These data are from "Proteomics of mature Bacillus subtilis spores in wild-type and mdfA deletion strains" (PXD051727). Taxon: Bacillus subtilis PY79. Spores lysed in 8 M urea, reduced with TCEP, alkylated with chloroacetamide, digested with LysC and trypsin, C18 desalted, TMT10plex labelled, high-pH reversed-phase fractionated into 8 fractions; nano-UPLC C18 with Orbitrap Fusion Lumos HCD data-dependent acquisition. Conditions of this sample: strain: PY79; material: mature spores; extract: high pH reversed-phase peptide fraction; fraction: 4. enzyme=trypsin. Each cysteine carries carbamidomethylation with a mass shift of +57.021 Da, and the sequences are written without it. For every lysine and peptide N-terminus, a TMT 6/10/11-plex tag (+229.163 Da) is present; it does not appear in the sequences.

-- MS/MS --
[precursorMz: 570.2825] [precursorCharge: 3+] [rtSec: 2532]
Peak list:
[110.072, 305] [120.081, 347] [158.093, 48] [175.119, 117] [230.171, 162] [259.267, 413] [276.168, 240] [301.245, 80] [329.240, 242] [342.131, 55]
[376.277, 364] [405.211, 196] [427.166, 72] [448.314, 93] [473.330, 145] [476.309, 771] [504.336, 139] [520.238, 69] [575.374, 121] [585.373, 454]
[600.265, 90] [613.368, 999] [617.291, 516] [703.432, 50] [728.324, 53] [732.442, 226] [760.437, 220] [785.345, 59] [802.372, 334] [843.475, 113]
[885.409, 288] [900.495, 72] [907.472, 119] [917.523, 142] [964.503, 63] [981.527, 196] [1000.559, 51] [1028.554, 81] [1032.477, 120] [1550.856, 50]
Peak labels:
175.119,y1
276.168,y2
405.211,y3
520.238,y4
617.291,y5
802.372,y7
329.240,b1
476.309,b2
613.368,b3
760.437,b4
907.472,b5
964.503,b6
158.093,y1-NH3
600.265,y5-NH3
728.324,y6-NH3
785.345,y7-NH3
885.409,y8-CH4SO
1032.477,y9-CH4SO
843.475,b5-CH4SO
900.495,b6-CH4SO
1028.554,b7-CH4SO
301.245,a1
448.314,a2
585.373,a3
732.442,a4
342.131,PDE internal
110.072,H immonium
120.081,F immonium
230.171,whole tag
Likeliest peptide: VFHFM(ox)GQPDETR [high]
Modifications: oxidation on M5 | Molecular formula: C73[13C]4H114N19[15N]O22S | Calculated monoisotopic mass: 1707.8242 Da | Precursor error: +0.9 ppm | Bond coverage: 11 of 11 | Species: Bacillus subtilis | Residues whose order the peaks leave open: none